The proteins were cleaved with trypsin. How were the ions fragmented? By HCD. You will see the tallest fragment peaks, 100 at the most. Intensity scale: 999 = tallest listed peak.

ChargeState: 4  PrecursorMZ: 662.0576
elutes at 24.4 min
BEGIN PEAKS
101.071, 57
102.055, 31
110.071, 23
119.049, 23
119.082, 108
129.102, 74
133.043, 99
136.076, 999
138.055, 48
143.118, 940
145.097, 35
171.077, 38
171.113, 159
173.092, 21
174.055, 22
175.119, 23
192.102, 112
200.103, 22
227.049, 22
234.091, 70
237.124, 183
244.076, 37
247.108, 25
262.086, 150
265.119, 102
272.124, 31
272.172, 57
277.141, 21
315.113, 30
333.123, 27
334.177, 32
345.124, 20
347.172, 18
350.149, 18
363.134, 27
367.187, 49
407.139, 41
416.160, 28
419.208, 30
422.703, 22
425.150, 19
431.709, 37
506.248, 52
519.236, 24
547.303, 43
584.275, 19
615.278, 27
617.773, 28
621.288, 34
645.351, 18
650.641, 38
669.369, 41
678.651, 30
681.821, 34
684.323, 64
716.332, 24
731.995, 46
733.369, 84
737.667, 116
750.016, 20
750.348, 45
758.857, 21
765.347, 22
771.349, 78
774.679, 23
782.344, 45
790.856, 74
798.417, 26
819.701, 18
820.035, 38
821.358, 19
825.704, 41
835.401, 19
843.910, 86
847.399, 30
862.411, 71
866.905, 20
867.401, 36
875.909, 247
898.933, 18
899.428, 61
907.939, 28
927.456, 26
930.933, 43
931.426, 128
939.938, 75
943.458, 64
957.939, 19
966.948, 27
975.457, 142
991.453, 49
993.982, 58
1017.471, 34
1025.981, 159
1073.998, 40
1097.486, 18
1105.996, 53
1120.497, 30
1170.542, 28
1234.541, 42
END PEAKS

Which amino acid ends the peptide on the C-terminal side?
Arginine, symbol R.

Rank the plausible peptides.
GIYTC(cam)TAQGIW(diox)KNEEEGEKM(ox)PR
ID confidence: 90%

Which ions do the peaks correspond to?
101.071 = immonium Q | 102.055 = immonium E | 133.043 = immonium C(cam) | 136.076 = immonium Y | 143.118 = a2 | 145.097 = int. TA-CO | 171.113 = b2 | 173.092 = int. TA | 175.119 = y1 | 200.103 = int. AQ | 234.091 = int. TC(cam)-CO | 237.124 = int. YT-CO | 244.076 = int. TC(cam)-H2O | 247.108 = int. YT-H2O | 262.086 = int. TC(cam) | 265.119 = int. YT | 272.172 = y2 | 315.113 = int. C(cam)TA-H2O | 333.123 = int. C(cam)TA | 334.177 = b3 | 345.124 = int. TC(cam)T-H2O | 347.172 = int. W(diox)K | 363.134 = int. TC(cam)T | 367.187 = y6++ | 407.139 = int. YTC(cam)-H2O | 419.208 = y3 | 422.703 = y7-H2O++ | 425.150 = int. YTC(cam) | 431.709 = y7++ | 547.303 = y4 | 584.275 = y14+++ | 617.773 = y10++ | 650.641 = y16+++ | 669.369 = y6-CH4SO | 681.821 = y11++ | 684.323 = y17+++ | 733.369 = y6 | 737.667 = y18+++ | 758.857 = y12-CH4SO++ | 771.349 = y19+++ | 782.344 = y12-NH3++ | 790.856 = y12++ | 798.417 = y7-CH4SO | 825.704 = y20+++ | 843.910 = y14-CH4SO++ | 847.399 = y13++ | 862.411 = y7 | 866.905 = y14-H2O++ | 867.401 = y14-NH3++ | 875.909 = y14++ | 907.939 = y15-CH4SO++ | 927.456 = y8-CH4SO | 930.933 = y15-H2O++ | 931.426 = y15-NH3++ | 939.938 = y15++ | 943.458 = y16-CH4SO++ | 966.948 = y16-NH3++ | 975.457 = y16++ | 991.453 = y8 | 993.982 = y17-CH4SO++ | 1017.471 = y17-NH3++ | 1025.981 = y17++ | 1073.998 = y18-CH4SO++ | 1097.486 = y18-NH3++ | 1105.996 = y18++ | 1120.497 = y9 | 1170.542 = y10-CH4SO | 1234.541 = y10

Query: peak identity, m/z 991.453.
m/z 991.453 = y8; the last 8 residues (EEGEKMPR), charge 1+.

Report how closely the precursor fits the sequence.
The mass error is +4.4 ppm, as the calculated m/z is 662.0547.

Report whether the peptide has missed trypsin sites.
The chain stayed uncut after K12 and K19, which makes 2.

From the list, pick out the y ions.
y1, y2, y3, y4, y6, y7, y8, y9, y10, y11, y12, y13, y14, y15, y16, y17, y18, y19 and y20.